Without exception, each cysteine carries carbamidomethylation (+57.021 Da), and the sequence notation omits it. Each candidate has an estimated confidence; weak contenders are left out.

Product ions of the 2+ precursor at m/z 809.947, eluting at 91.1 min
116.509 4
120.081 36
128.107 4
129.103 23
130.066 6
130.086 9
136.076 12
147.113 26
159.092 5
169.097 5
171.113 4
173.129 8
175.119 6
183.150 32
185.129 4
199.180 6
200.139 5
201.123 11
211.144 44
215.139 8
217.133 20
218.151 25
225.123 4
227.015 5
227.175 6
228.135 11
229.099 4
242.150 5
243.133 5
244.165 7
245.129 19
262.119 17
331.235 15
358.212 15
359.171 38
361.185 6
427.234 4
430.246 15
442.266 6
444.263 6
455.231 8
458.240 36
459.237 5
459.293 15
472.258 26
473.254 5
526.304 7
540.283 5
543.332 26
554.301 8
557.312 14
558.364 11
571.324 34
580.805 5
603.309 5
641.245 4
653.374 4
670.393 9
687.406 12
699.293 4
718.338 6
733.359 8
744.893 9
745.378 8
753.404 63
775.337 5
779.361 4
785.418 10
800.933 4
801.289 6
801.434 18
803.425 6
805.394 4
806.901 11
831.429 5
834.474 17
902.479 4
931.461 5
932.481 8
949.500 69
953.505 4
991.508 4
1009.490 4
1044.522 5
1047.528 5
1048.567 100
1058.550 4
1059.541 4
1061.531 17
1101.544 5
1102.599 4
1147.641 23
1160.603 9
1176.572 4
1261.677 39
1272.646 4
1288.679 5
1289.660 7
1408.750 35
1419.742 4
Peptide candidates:
#1 LPFNVVDFEVQLAK - confident
Modified residues: none | Formula: C77H119N17O21 | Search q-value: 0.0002 | Protein match: Dihydropyrimidine dehydrogenase [NADP(+)] (WBGene00115941, A0A2A6BF87) | Residues: 278-291 | Taxon: Pristionchus pacificus | Precursor neutral mass: 1617.879 Da
Peak identities:
1048.567,y9
949.500,y8
753.404,y13++
211.144,b2
1261.677,y11
359.171,int. PFN
120.081,F immonium
458.240,int. PFNV
1408.750,y12
571.324,b5
183.150,a2
472.258,b4
147.113,y1
543.332,a5
218.151,y2
129.103,y1-H2O
1147.641,y10
217.133,int. PF-CO
245.129,int. PF
801.434,precursor-NH3++
1061.531,b9
834.474,y7
262.119,int. FN
331.235,y3
459.293,y4
358.212,b3
557.312,int. PFNVV
687.406,y6
201.123,y2-NH3
558.364,y5
228.135,int. VQ
785.418,b7
1160.603,b10
130.086,y1-NH3
744.893,y13-NH3++
670.393,b6
932.481,b8
554.301,b5-NH3
455.231,b4-NH3
361.185,int. FNV
444.263,a4
442.266,y4-NH3
200.139,y2-H2O
242.150,int. QL
800.933,precursor-H2O++
185.129,int. LA

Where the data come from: The study's record names Caenorhabditis briggsae and Pristionchus pacificus. Sample details: material: whole animals (gravid adults); genotype: wild type; treatment: IgG control (rabbit IgG); time: adult; extract: immunoprecipitation. Enzyme: trypsin. Fragment spectra were generated by HCD and measured on Q Exactive Plus.